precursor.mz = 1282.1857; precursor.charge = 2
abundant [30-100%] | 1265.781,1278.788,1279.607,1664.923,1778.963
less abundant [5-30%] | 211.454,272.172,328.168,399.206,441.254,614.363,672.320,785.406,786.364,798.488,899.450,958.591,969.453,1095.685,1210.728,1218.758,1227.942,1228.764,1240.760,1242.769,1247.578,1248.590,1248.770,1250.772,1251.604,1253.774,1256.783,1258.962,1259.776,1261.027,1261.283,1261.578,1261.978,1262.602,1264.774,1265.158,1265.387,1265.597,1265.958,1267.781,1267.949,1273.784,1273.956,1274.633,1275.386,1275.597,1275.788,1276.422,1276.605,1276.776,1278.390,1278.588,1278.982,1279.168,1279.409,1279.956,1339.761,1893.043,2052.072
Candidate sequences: {"IPVMAC[+57.0215]LNPLDEDALIAILTQPR": "99%"}
Modified residues: carbamidomethylation on C6
Formula: C113H191N29O34S2
Monoisotopic mass: 2562.3550 Da
Error: +0.7 ppm
Explained intensity: 28%
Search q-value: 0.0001
Organism: Synechocystis sp.
Neutral mass: 2562.357 Da
Stretches of unproven order: I1-M4, P9-D11, A14-I16, A17-I18, L19-Q21, P22-R23
Interpreted peaks:
272.172	y2
614.363	y5
798.488	y7
1095.685	y10
1210.728	y11
1339.761	y12
1664.923	y15
1778.963	y16
2052.072	y18
441.254	b4
672.320	b6
785.406	b7
899.450	b8
328.168	internal PVM
399.206	internal PVMA

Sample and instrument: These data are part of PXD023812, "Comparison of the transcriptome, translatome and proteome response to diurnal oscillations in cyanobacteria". Sample source (organism): Synechocystis sp. PCC 6803 substr. GT-I. Recorded for this sample: strain: PCC 6803 substrain GT-I; material: cells; medium: BG-11; setting: turbidostat photobioreactor, artificial day-night light regime, 7% CO2. Enzymatic digestion was performed using trypsin. Fragmentation: HCD; instrument: Q Exactive HF.